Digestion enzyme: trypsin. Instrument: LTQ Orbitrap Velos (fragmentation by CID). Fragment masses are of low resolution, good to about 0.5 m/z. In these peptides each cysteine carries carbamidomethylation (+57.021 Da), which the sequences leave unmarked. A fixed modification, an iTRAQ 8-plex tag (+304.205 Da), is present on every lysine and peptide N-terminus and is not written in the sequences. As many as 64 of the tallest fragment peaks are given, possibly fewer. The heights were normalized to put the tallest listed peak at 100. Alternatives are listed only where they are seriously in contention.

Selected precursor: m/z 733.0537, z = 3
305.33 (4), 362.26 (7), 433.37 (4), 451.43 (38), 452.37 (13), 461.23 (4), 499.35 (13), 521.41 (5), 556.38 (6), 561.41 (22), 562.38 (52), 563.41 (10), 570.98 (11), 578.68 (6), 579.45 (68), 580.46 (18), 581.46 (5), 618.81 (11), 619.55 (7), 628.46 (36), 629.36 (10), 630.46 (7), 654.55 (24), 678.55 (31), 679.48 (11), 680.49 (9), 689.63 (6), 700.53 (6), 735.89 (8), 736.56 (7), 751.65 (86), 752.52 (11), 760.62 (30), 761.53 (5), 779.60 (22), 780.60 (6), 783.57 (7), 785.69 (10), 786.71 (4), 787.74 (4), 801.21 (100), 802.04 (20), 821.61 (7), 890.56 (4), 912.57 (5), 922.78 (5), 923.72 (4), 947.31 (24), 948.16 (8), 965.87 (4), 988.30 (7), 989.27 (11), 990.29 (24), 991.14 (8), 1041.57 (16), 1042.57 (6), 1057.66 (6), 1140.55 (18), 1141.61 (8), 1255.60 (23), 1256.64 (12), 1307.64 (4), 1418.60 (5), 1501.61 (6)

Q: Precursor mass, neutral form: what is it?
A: Mass (neutral) 2196.139 Da, computed as (m/z − 1.00728) × 3.

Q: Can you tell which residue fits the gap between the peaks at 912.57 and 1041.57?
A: Observed difference: 129.00. Matching residue: glutamate (E). Residue mass: 129.04.

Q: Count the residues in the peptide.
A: It contains 13 residues.

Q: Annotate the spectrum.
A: y1 +K = 451.43, y2 +Q = 579.45, y3 +V = 678.55, y4 +T = 779.60, y6 +DY = 1057.66, b3 +FTT = 654.55, b4 +E = 783.57, b5 +E = 912.57, b6 +E = 1041.57, b7 +V = 1140.55, b7++ = 570.98, b8 +D = 1255.60, b8++ = 628.46, b9 +Y = 1418.60, b10++ +T = 760.62, y1-H2O = 433.37, y2-H2O = 561.41, b8-H2O++ = 619.55, b10-H2O++ = 751.65, b11-H2O++ = 801.21, y2 isotope = 580.46, y3 isotope = 679.48, y4 isotope = 780.60, b6 isotope = 1042.57, b7 isotope = 1141.61, b8 isotope = 1256.64

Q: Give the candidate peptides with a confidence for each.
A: FTTEEEVDYTVQK
Est. probability: 99%

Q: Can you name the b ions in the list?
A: b3, b4, b5, b6, b7, b8, b9 and b10.

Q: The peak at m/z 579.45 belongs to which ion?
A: What appears at m/z 579.45 is y2, namely the last 2 residues (QK), charge 1+.

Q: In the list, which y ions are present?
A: y1, y2, y3, y4 and y6.